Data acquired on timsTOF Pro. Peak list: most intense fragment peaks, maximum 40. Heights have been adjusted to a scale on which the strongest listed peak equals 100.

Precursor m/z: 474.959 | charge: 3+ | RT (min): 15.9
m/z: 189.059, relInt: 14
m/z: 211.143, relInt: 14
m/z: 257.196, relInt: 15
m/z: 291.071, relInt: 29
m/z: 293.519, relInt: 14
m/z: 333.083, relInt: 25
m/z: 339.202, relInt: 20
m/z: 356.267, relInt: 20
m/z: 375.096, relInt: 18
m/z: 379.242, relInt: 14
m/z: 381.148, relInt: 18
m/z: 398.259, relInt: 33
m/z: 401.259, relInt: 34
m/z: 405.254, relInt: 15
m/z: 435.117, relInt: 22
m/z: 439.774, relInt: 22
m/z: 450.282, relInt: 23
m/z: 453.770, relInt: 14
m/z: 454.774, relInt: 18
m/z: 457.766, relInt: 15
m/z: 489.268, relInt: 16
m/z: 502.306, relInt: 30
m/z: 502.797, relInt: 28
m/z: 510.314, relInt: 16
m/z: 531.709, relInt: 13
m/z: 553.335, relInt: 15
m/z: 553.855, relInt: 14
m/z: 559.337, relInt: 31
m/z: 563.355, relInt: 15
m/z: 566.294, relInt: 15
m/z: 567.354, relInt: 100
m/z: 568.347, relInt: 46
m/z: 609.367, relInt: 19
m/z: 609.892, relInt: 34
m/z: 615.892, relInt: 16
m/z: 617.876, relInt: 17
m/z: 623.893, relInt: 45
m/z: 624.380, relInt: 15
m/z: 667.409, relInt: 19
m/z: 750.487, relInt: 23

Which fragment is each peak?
{"567.35": "b10++", "568.35": "b5", "623.89": "b11++", "398.26": "b7++", "356.27": "b3", "339.20": "int. PIQ", "667.41": "b6", "553.34": "int. PIQIT", "211.14": "b2-NH3"}

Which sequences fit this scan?
VKKPDVKPIQITG (prob. 99%)

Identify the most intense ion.
That peak, m/z 567.354, is b10++: the first 10 residues (VKKPDVKPIQ), charge 2+.

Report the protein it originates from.
17.5 kDa class I heat shock protein-like (LOC101513658, A0A1S2XNB4, Cicer arietinum), residues 141 to 153; it is shared, with other genes numbering 1.